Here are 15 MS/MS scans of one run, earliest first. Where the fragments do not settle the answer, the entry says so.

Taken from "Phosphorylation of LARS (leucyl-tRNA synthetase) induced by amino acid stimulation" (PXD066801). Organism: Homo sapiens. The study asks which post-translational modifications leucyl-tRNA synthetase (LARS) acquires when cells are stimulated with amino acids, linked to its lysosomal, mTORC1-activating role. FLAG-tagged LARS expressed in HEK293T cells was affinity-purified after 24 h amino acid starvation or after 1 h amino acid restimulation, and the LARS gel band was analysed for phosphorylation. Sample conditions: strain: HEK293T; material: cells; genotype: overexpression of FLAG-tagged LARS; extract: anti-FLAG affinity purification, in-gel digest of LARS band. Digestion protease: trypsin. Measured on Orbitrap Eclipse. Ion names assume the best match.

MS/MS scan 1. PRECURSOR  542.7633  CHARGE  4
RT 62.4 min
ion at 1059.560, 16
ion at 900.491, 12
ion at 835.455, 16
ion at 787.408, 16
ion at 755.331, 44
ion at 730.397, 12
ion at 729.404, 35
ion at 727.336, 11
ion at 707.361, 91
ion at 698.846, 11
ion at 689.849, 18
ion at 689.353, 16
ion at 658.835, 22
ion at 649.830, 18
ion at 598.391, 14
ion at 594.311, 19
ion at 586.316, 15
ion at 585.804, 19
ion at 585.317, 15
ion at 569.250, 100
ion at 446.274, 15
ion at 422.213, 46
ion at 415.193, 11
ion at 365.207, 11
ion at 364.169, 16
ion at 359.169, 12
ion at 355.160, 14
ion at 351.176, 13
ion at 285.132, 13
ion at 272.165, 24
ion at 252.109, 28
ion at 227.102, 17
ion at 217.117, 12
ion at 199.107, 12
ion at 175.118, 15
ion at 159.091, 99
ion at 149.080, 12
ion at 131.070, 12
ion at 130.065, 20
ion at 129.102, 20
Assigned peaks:
175.12: y(1)
446.27: y(4)
272.17: y(5)^2
729.40: y(6)
365.21: y(6)^2
1059.56: y(9)
594.31: y(10)^2
658.84: y(11)^2
707.36: y(12)^2
252.11: b(2)
351.18: b(3)
422.21: b(4)
569.25: b(5)
285.13: b(5)^2
755.33: b(6)
585.32: y(10)-H2O^2
585.80: y(10)-NH3^2
649.83: y(11)-H2O^2
698.85: y(12)-NH3^2
727.34: a(6)
199.11: int(PT)
227.10: int(PE)
355.16: int(PEQ)
159.09: W immonium
Proposed sequence: NHVAM[Oxidation]WPEQSDKWPTAVR
Match confidence: very strong
Other possibilities: n/a
Modifications: oxidation on M5; Calculated mass: 2167.0269 Da; Intensity explained: 75%

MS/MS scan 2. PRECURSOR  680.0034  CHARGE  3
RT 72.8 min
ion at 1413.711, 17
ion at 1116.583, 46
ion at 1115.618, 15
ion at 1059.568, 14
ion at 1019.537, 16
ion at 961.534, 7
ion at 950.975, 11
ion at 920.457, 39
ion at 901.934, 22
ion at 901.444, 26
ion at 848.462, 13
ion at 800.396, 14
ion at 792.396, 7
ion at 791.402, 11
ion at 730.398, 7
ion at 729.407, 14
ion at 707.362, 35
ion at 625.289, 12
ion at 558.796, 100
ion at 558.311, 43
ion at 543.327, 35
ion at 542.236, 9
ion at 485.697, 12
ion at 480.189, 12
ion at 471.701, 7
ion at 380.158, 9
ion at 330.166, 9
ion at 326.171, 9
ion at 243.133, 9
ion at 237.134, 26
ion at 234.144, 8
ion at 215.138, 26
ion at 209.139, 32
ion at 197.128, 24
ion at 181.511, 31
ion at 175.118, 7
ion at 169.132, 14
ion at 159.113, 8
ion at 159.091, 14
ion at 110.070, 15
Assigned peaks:
175.12: y(1)
543.33: y(5)
729.41: y(6)
1059.57: y(9)
1413.71: y(12)
707.36: y(12)^2
800.40: y(13)^2
901.44: y(15)^2
950.98: y(16)^2
237.13: b(2)
625.29: b(5)
791.40: y(13)-H2O^2
209.14: a(2)
110.07: H immonium
159.09: W immonium
Proposed sequence: HVAMWPEQSDKWPTAVR
Match confidence: very strong
Other possibilities: n/a
Modifications: none; Calculated mass: 2036.9891 Da; Intensity explained: 36%

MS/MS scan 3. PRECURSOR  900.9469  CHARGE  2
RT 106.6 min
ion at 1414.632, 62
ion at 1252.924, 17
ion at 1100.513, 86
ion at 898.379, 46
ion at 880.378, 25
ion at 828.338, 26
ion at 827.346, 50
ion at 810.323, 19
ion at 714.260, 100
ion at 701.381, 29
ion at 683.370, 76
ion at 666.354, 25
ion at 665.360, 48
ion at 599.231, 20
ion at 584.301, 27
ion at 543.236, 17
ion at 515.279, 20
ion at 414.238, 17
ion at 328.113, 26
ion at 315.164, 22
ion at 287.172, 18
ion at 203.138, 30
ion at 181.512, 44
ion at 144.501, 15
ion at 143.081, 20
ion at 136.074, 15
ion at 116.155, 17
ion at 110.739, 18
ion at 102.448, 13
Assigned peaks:
203.14: y(2)
1100.51: y(11)
315.16: b(4)
414.24: b(5)
515.28: b(6)
701.38: b(8)
1414.63: b(15)
584.30: b(7)-H2O
683.37: b(8)-H2O
287.17: a(4)
328.11: int(PDD)
599.23: int(PSDSPD)
Proposed sequence: GTGVVTSVPSDSPDDIAAL
Match confidence: strong
Other possibilities: n/a
Modifications: none; Calculated mass: 1799.8789 Da; Intensity explained: 46%

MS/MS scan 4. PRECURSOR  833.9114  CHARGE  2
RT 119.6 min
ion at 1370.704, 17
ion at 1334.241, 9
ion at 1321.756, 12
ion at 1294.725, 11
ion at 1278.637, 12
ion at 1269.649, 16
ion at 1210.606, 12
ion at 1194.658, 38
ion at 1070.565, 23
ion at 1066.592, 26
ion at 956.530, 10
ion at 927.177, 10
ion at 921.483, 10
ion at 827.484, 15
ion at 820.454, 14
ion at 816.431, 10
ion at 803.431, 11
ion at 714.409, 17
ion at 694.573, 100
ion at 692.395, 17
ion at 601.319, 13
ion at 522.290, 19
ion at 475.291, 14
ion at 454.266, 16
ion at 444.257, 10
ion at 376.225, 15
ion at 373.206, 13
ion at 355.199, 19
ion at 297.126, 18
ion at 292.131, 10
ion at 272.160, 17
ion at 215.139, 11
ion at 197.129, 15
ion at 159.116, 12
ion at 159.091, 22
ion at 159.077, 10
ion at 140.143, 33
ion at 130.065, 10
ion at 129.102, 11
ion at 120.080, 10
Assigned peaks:
297.13: y(2)
215.14: b(2)
601.32: b(5)
714.41: b(6)
827.48: b(7)
956.53: b(8)
1070.57: b(9)
1370.70: b(11)
197.13: b(2)-H2O
454.27: b(4)-H2O
120.08: F immonium
159.09: W immonium
Proposed sequence: LTKEEILENWNMF
Match confidence: very strong
Other possibilities: n/a
Modifications: none; Calculated mass: 1665.8072 Da; Intensity explained: 27%

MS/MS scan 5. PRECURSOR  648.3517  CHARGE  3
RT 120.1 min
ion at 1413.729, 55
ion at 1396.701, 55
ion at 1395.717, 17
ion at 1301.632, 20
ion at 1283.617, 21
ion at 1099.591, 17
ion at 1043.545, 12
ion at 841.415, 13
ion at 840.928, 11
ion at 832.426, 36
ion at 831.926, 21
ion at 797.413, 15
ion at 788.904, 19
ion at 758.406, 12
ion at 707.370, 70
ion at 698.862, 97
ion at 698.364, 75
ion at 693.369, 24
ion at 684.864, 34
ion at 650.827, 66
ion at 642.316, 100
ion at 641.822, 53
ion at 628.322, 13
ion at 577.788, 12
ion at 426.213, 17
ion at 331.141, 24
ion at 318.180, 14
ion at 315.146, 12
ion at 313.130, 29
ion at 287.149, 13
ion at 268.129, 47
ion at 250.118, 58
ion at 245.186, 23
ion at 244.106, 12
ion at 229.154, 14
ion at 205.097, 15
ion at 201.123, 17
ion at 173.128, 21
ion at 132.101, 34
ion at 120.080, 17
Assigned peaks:
132.10: y(1)
245.19: y(2)
758.41: y(13)^2
315.15: b(2)
1043.55: b(8)
650.83: b(10)^2
1413.73: b(11)
707.37: b(11)^2
577.79: b(9)-NH3^2
1283.62: b(10)-NH3
641.82: b(10)-H2O^2
642.32: b(10)-NH3^2
1395.72: b(11)-H2O
1396.70: b(11)-NH3
698.36: b(11)-H2O^2
698.86: b(11)-NH3^2
797.41: b(13)-H2O^2
840.93: b(14)-H2O^2
841.42: b(14)-NH3^2
287.15: a(2)
173.13: int(SL-CO)
201.12: int(SL)
Proposed sequence: QWLDLHLHQEIPTSLL
Match confidence: strong
Other possibilities: n/a
Modifications: none; Calculated mass: 1942.0312 Da; Intensity explained: 65%

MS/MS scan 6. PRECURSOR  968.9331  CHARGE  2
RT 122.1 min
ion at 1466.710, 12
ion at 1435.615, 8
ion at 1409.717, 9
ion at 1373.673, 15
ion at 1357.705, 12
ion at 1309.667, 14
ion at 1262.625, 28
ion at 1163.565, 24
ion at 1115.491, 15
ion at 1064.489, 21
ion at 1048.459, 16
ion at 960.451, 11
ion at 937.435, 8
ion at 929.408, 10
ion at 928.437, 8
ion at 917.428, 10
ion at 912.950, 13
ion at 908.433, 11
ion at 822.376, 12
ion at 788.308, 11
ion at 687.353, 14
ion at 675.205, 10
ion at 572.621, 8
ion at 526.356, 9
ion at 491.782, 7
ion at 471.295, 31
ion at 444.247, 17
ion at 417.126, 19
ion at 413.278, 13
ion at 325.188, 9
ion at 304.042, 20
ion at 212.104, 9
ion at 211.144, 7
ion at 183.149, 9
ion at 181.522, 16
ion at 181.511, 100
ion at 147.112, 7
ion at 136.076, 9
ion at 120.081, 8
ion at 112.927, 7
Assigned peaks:
147.11: y(1)
822.38: y(7)
1373.67: y(12)
304.04: b(2)
417.13: b(3)
1115.49: b(9)
1309.67: y(12)-CH4SO
120.08: F immonium
Proposed sequence: C[Pyro-carbamidomethyl]C[Carbamidomethyl]LFPFGLHC[Carbamidomethyl]TGM[Oxidation]PIK
Match confidence: weak
Other possibilities: n/a

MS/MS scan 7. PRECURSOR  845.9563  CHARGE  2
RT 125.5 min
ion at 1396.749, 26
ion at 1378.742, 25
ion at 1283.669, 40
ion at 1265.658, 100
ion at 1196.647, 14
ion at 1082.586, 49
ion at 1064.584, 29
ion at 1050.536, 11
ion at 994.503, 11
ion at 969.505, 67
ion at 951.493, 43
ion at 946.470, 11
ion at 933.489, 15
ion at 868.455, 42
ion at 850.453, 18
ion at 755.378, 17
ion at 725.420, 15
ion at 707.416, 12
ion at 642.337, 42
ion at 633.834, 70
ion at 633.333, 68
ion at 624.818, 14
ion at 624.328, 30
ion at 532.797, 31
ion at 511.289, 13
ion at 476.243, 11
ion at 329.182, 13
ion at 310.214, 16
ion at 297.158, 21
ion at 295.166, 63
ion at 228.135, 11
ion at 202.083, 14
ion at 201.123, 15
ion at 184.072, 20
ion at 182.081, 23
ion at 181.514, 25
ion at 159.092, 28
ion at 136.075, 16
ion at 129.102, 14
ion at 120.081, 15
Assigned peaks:
182.08: y(1)
295.17: y(2)
755.38: b(6)
868.46: b(7)
969.51: b(8)
1082.59: b(9)
1196.65: b(10)
1283.67: b(11)
642.34: b(11)^2
1396.75: b(12)
850.45: b(7)-H2O
951.49: b(8)-H2O
476.24: b(8)-H2O^2
1064.58: b(9)-H2O
532.80: b(9)-H2O^2
1265.66: b(11)-H2O
633.33: b(11)-H2O^2
633.83: b(11)-NH3^2
1378.74: b(12)-H2O
184.07: int(NS-H2O)
201.12: int(SI)
202.08: int(NS)
228.14: int(IN)
310.21: int(PVL)
329.18: int(TIN)
136.08: Y immonium
159.09: W immonium
Proposed sequence: EDWKPVLTINSIIY
Match confidence: very strong
Other possibilities: n/a
Modifications: none; Calculated mass: 1689.8978 Da; Intensity explained: 82%

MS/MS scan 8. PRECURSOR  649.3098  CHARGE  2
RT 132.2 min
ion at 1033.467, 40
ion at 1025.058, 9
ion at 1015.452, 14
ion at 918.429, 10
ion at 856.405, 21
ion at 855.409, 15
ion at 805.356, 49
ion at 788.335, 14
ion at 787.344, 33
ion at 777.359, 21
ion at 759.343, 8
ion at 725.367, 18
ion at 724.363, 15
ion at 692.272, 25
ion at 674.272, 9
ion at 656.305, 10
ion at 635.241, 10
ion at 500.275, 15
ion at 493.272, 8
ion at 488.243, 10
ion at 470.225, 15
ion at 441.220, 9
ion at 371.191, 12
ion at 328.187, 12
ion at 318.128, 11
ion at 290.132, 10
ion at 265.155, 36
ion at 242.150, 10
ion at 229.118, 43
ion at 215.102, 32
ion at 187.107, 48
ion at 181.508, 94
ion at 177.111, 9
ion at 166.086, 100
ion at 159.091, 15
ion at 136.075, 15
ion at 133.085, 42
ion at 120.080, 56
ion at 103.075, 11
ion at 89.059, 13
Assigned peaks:
166.09: y(1)
265.16: y(2)
318.13: b(2)
692.27: b(6)
805.36: b(7)
1033.47: b(9)
787.34: b(7)-H2O
1015.45: b(9)-H2O
290.13: a(2)
777.36: a(7)
187.11: int(DV-CO)
215.10: int(DV)
229.12: int(ID)
328.19: int(IDV)
120.08: F immonium
159.09: W immonium
Proposed sequence: WMSETGIIDVF
Match confidence: very strong
Other possibilities: n/a
Modifications: none; Calculated mass: 1296.6060 Da; Intensity explained: 58%

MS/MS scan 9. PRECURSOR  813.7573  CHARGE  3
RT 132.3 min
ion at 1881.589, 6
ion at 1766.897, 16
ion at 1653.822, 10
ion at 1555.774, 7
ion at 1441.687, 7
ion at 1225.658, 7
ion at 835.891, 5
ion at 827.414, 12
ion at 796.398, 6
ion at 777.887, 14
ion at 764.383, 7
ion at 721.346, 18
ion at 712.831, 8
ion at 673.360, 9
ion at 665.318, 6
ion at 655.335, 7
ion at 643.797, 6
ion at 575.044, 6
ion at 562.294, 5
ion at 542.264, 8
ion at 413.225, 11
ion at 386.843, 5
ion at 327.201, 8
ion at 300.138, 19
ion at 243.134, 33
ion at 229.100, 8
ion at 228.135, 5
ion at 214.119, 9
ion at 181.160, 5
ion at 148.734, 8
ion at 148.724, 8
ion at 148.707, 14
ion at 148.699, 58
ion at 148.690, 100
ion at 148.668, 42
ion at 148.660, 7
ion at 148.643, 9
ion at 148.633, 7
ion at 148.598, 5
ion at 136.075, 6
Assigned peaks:
673.36: y(6)
214.12: b(2)
327.20: b(3)
1441.69: b(13)
721.35: b(13)^2
777.89: b(14)^2
1653.82: b(15)
827.41: b(15)^2
1766.90: b(16)
243.13: y(2)-H2O
655.34: y(6)-H2O
712.83: b(13)-NH3^2
300.14: int(PMA)
413.23: int(LPMA)
542.26: int(PMALE)
136.08: Y immonium
Proposed sequence: VNLIGEHTDYNQGLVLPMALEL
Match confidence: strong
Other possibilities: n/a
Modifications: none; Calculated mass: 2438.2515 Da; Intensity explained: 36%

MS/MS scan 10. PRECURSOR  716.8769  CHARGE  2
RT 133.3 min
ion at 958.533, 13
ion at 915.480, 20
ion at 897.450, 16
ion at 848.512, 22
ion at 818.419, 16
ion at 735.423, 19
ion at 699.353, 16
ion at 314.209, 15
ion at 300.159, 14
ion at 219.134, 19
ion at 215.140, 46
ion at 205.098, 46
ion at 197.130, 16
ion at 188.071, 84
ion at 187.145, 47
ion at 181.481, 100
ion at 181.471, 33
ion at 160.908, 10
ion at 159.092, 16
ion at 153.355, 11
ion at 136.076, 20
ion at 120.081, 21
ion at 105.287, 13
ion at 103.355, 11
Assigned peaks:
205.10: y(1)
215.14: b(2)
314.21: b(3)
958.53: b(9)
197.13: b(2)-H2O
187.15: a(2)
120.08: F immonium
159.09: W immonium
Proposed sequence: TIVEAPSFLNGVW
Match confidence: strong
Other possibilities: n/a
Modifications: none; Calculated mass: 1431.7398 Da; Intensity explained: 34%

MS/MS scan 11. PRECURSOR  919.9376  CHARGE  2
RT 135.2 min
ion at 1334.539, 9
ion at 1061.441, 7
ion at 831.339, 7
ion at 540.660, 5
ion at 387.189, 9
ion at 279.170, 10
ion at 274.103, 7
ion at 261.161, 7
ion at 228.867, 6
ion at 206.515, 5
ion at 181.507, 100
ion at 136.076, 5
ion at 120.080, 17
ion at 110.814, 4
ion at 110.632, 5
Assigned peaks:
279.17: y(2)
831.34: b(7)
1061.44: b(9)
1334.54: b(12)
261.16: y(2)-H2O
274.10: int(SEG)
387.19: int(SEGI)
120.08: F immonium
Proposed sequence: MQDDNQVMVSEGIIFL
Match confidence: strong
Other possibilities: n/a
Modifications: none; Calculated mass: 1837.8590 Da; Intensity explained: 36%

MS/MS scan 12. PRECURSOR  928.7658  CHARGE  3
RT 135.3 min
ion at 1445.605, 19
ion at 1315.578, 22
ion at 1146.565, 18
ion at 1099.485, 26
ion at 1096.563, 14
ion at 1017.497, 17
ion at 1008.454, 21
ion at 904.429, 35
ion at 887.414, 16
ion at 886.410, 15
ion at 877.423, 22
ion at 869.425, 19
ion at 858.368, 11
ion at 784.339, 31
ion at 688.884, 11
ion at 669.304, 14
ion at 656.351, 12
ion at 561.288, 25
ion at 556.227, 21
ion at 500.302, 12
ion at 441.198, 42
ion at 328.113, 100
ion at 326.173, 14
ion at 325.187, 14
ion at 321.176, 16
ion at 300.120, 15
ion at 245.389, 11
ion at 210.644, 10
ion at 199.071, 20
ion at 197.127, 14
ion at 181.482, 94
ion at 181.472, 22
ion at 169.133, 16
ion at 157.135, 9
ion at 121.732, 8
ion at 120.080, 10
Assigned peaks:
561.29: y(5)
904.43: y(8)
1017.50: y(9)
1146.57: y(10)
199.07: b(2)
328.11: b(3)
441.20: b(4)
656.35: y(6)-H2O
886.41: y(8)-H2O
300.12: a(3)
326.17: int(PVE)
556.23: int(PVEDD)
669.30: int(PVEDDI)
887.41: y(8)-H2O+i
Proposed sequence: [Delta:H(2)C(2)]-DGELPVEDDIDLSDVELDDLGKDEL
Match confidence: weak
Other possibilities: n/a

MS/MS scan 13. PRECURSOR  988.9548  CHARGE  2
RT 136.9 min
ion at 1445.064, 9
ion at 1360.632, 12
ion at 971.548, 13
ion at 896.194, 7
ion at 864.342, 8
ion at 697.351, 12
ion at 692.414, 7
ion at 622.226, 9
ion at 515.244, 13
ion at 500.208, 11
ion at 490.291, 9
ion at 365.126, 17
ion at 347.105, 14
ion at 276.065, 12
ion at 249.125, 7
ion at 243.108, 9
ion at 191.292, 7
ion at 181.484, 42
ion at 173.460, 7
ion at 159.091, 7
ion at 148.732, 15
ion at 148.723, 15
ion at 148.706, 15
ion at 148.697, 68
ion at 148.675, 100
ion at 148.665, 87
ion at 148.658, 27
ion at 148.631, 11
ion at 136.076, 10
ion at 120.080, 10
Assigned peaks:
365.13: y(2)
622.23: y(5)
864.34: y(7)
515.24: b(5)
697.35: b(7)-H2O
159.09: W immonium
Proposed sequence: ESLNASIVDAINQAADC[Carbamidomethyl]W
Match confidence: weak
Other possibilities: n/a

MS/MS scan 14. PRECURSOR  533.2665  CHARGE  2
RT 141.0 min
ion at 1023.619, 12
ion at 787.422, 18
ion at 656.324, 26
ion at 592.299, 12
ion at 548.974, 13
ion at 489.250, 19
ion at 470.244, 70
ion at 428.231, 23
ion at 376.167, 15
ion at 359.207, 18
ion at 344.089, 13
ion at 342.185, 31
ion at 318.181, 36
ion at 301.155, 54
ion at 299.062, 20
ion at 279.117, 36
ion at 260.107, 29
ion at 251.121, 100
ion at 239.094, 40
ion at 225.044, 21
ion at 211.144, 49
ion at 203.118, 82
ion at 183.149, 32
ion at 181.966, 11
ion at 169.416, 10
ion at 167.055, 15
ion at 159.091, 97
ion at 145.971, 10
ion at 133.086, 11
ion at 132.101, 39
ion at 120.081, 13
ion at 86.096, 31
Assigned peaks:
132.10: y(1)
318.18: y(2)
787.42: y(6)
279.12: b(2)
376.17: b(3)
489.25: b(4)
428.23: y(3)-H2O
251.12: a(2)
183.15: int(PI-CO)
211.14: int(PI)
260.11: int(MQ)
342.19: int(MPI)
470.24: int(PIMQ)
656.32: int(PIMQW)
86.10: L/I immonium
120.08: F immonium
159.09: W immonium
Proposed sequence: FMPIMQWL
Match confidence: very strong
Other possibilities: n/a
Modifications: none; Calculated mass: 1064.5187 Da; Intensity explained: 66%

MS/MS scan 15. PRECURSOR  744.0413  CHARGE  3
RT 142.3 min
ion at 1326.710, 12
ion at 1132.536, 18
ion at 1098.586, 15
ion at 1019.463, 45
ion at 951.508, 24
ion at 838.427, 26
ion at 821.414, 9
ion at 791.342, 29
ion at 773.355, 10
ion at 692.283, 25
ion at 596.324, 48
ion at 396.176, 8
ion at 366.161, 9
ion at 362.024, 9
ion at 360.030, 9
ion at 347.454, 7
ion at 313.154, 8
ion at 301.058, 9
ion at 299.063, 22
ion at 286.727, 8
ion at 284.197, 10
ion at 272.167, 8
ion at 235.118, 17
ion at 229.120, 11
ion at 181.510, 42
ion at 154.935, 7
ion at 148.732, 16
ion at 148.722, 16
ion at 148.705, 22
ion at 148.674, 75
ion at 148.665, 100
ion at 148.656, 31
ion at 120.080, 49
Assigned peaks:
596.32: y(5)
838.43: y(7)
951.51: y(8)
1098.59: y(9)
1326.71: y(11)
692.28: b(6)
791.34: b(7)
1019.46: b(9)
1132.54: b(10)
821.41: y(7)-NH3
366.16: int(PHM)
120.08: F immonium
Proposed sequence: MASC[Carbamidomethyl]LEVLDLFLNQPHMVL
Match confidence: strong
Other possibilities: n/a
Modifications: carbamidomethylation on C4; Calculated mass: 2229.0996 Da; Intensity explained: 41%